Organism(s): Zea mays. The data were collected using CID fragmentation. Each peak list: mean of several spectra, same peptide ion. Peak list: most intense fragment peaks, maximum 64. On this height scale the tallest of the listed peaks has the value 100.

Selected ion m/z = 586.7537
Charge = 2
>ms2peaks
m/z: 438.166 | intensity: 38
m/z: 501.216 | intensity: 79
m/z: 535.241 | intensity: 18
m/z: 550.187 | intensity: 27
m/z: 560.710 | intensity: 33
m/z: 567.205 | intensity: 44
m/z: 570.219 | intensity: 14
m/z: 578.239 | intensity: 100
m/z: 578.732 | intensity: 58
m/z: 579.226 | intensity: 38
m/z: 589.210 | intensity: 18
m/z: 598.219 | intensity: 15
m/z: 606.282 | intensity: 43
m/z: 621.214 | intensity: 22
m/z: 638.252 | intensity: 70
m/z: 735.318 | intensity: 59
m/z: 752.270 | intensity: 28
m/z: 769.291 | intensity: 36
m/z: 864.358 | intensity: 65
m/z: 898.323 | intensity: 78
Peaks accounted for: 535.24 -> y4; 606.28 -> y5 +A; 735.32 -> y6 +E; 864.36 -> y7 +E; 501.22 -> y8²⁺ +H; 438.17 -> b4; 567.21 -> b5 +E; 638.25 -> b6 +A; 769.29 -> b7 +M; 898.32 -> b8 +E; 550.19 -> b5-NH3; 621.21 -> b6-NH3; 752.27 -> b7-NH3; 578.24 -> precursor-NH3²⁺; 578.73 -> precursor-NH3²⁺ isotope; 579.23 -> precursor-NH3²⁺ 2nd isotope
Peptide call: GNHEEAMEQK
How sure: 0.99
Modified residues: none | Calculated mass: 1171.4928 Da | Matched intensity: 91% | Order not shown by the fragments: G1-N2, Q9-K10